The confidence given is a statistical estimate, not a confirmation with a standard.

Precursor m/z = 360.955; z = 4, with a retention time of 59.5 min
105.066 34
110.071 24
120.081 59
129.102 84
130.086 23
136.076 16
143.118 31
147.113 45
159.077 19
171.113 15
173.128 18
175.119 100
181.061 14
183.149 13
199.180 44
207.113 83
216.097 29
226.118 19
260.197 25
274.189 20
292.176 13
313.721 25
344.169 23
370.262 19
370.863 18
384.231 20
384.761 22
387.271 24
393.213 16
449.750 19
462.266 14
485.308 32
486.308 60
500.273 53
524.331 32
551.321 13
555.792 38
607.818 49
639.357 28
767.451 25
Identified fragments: y1 +R at 175.119, y2 +V at 274.189, y3 +L at 387.271, y4 +H at 524.331, y5 +D at 639.357, y6 +K at 767.451, y6^2 at 384.231, y7^2 +M at 449.750, y8^2 +T at 500.273, y10^2 +SQ at 607.818, y9-NH3^2 at 555.792, b7-NH3^2 at 393.213, a2 at 199.180, imm(H) at 110.071
Leading candidate: LLSQTMKDHLVR
Certainty: confident
Formula: C62H109N19O18S; Monoisotopic mass: 1439.7919 Da; Share of listed intensity explained: 39%; Bonds covered: 9 of 11; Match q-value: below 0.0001; Measured neutral mass: 1439.791 Da; Stretches of unproven order: S3-Q4

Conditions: The study covers Homo sapiens and Mus musculus. Digestion was done with trypsin. The spectra were recorded on Q Exactive.